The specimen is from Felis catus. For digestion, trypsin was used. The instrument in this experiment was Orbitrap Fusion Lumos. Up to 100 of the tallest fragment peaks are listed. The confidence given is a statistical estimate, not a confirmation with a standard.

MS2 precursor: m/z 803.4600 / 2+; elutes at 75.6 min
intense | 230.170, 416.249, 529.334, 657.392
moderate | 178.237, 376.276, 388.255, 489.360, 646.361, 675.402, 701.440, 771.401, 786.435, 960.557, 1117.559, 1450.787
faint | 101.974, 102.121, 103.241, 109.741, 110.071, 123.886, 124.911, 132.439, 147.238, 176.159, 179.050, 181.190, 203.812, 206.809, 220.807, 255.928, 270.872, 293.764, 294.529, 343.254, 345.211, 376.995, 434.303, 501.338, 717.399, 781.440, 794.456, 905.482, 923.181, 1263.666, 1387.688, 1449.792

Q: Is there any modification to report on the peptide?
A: Yes, it bears a TMT 6/10/11-plex tag on the N-terminus, deamidation on N4 and a TMT 6/10/11-plex tag on K11.

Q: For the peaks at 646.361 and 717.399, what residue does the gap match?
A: The peaks are 71.038 apart, matching alanine (A) with residue mass 71.037.

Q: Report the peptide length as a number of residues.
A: 11 residues in total.

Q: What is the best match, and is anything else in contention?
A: [+229.1629]-LSTN[+0.9840]ASTPDLK[+229.1629] - high, 98%

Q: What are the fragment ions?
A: 376.276 -> y1 | 489.360 -> y2 | 701.440 -> y4 | 960.557 -> y7 | 1263.666 -> y10 | 343.254 -> b1 | 646.361 -> b4 | 717.399 -> b5 | 905.482 -> b7 | 1117.559 -> b9 | 794.456 -> prec-H2O^2+ | 230.170 -> whole tag

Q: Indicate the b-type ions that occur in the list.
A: b1, b4, b5, b7 and b9.

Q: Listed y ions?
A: y1, y2, y4, y7 and y10.